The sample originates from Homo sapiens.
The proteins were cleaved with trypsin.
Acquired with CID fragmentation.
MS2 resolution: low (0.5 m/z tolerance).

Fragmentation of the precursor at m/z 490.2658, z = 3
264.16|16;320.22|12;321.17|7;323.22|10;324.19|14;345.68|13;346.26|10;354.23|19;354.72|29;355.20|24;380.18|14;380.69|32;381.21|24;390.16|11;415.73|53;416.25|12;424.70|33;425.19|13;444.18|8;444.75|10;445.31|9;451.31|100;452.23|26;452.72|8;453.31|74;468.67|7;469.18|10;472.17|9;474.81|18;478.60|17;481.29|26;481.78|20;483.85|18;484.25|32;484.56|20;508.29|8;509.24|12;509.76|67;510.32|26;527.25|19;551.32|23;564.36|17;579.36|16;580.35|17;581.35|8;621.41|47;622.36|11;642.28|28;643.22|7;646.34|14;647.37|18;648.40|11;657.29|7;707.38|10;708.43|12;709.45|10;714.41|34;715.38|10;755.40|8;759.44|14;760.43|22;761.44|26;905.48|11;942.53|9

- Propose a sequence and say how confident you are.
  (+304.21)-VFYIDHNTR
Assignment confidence: confident

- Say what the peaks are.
  y4(2+) at 264.16, y3 at 390.16, precursor-H2O(3+) at 484.25, y4 at 527.25, b2 at 551.32, y5 at 642.28, y5 M+1 at 643.22, b3 at 714.41, b3 M+1 at 715.38, y6 at 755.40, b5 at 942.53